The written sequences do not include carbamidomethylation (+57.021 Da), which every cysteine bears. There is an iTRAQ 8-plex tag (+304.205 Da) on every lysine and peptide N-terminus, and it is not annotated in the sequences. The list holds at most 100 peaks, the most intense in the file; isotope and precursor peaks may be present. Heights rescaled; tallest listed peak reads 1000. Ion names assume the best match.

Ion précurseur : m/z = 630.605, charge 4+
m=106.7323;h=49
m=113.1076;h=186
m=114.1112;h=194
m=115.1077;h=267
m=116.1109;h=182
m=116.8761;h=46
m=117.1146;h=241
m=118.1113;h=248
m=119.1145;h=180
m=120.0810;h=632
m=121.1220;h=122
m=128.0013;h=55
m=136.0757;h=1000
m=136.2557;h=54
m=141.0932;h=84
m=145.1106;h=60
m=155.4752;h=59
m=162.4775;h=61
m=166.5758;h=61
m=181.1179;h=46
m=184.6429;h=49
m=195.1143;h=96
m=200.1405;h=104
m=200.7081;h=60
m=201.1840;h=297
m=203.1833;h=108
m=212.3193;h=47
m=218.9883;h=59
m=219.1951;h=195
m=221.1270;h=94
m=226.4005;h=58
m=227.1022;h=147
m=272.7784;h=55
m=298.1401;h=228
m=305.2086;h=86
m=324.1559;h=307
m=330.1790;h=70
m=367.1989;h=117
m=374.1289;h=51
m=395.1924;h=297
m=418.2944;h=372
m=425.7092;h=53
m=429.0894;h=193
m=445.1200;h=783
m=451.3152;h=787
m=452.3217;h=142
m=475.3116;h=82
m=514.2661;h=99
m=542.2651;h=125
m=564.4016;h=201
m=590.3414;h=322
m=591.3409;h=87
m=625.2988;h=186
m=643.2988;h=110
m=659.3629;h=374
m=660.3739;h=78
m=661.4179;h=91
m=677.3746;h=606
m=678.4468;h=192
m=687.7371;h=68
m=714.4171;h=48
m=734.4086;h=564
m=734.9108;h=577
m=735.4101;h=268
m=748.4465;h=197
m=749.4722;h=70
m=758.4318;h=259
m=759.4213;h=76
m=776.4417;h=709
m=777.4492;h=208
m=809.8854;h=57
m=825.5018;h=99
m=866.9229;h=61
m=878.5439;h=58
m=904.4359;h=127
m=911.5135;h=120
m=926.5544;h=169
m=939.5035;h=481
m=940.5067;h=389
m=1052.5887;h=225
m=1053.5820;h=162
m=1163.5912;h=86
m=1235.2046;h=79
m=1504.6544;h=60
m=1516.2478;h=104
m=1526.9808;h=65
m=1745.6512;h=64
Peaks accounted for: 113.1076 (tag reporter) | 114.1112 (tag reporter) | 115.1077 (tag reporter) | 116.1109 (tag reporter) | 117.1146 (tag reporter) | 118.1113 (tag reporter) | 119.1145 (tag reporter) | 121.1220 (tag reporter) | 136.0757 (imm. Y) | 195.1143 (PP internal) | 227.1022 (PE internal) | 298.1401 (PEA internal) | 305.2086 (cleaved tag) | 324.1559 (PPE internal) | 395.1924 (PPEA internal) | 418.2944 (b1) | 451.3152 (y1) | 452.3217 (y1 isotope) | 475.3116 (b2) | 542.2651 (PPEAF internal) | 564.4016 (y2) | 590.3414 (b3) | 591.3409 (b3 isotope) | 643.2988 (PPEAFT internal) | 659.3629 (b4-18) | 660.3739 (b4-18 isotope) | 661.4179 (y3-17) | 677.3746 (b4) | 678.4468 (y3) | 734.4086 (y10(2+)) | 734.9108 (y10(2+) isotope) | 735.4101 (y10(2+) 2nd isotope) | 748.4465 (a5) | 758.4318 (b5-18) | 776.4417 (b5) | 777.4492 (b5 isotope) | 825.5018 (y4) | 911.5135 (a6) | 926.5544 (y5) | 939.5035 (b6) | 940.5067 (b6 isotope) | 1052.5887 (b7) | 1053.5820 (b7 isotope)
Proposed sequence: LGDSVYLPPEAFTFNIK (firm)
Modifications: only the fixed ones; Elemental formula: C105[13C]14H183N25[15N]2O32; Bond coverage: 12 of 16; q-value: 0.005; Observed mass: 2518.391 Da

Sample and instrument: Source organism: Rattus rattus. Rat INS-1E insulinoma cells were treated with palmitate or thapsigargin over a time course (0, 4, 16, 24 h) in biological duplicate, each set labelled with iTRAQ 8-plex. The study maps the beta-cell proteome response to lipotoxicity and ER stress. Experimental condition: material: INS-1E insulinoma cells; strain: INS-1E. The proteins underwent trypsin digestion. Spectra from LTQ Orbitrap Velos, fragmentation method HCD.